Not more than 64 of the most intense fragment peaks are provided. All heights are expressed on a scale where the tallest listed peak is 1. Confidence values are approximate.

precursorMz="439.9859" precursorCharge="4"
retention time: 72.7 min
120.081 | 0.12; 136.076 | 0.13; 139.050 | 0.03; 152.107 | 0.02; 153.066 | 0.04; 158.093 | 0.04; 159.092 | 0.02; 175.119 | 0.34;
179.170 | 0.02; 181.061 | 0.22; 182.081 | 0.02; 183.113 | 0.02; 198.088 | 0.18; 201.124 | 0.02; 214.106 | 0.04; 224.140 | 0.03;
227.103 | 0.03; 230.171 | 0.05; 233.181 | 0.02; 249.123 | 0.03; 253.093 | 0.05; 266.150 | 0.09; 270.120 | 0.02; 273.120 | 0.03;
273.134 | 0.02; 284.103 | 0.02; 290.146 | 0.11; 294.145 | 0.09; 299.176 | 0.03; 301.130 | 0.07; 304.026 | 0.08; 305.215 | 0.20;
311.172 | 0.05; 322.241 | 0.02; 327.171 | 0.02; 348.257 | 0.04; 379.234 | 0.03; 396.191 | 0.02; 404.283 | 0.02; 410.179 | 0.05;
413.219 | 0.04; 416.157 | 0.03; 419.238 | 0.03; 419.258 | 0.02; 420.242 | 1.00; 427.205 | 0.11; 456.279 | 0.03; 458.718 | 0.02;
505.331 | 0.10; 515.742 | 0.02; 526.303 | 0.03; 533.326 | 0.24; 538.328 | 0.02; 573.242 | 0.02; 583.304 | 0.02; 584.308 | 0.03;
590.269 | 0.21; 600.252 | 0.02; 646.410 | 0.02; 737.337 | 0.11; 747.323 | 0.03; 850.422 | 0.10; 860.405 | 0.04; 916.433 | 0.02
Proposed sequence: (tmtpro)-DIINM(ox)LFYHDR, strong, 90%
Calculated mass: 1755.8939 Da | Precursor error: +11.7 ppm | Cleavages seen: 9 of 10 | From protein: Glycogen phosphorylase, liver form (Pygl, P09811) | Taxon: Rattus norvegicus | Observed mass: 1755.914 Da
Peak identities: 420.242 is b1 | 175.119 is y1 | 533.326 is b2 | 590.269 is y4 | 305.215 is intact tag | 136.076 is imm(Y) | 120.081 is imm(F) | 290.146 is y2 | 737.337 is y5 | 427.205 is y3 | 505.331 is a2 | 850.422 is y6 | 301.130 is internal YH | 410.179 is y3-17 | 253.093 is internal HD | 158.093 is y1-17 | 214.106 is y3^2+ | 273.120 is y2-17 | 416.157 is internal YHD | 573.242 is y4-17 | 273.134 is internal YH-28 | 646.410 is b3

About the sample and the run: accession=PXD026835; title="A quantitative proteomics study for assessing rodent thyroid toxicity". The analysed material came from Rattus norvegicus. Tissue lysed in RIPA buffer with inhibitors; SP3 digestion with trypsin; TMTpro 16-plex labelling; two fractions; nano-LC (UltiMate 3000, NanoMate ESI) on Q Exactive HF, top-15 data-dependent acquisition. For digestion, trypsin was used. The instrument was Q Exactive HF, and the fragmentation method was HCD.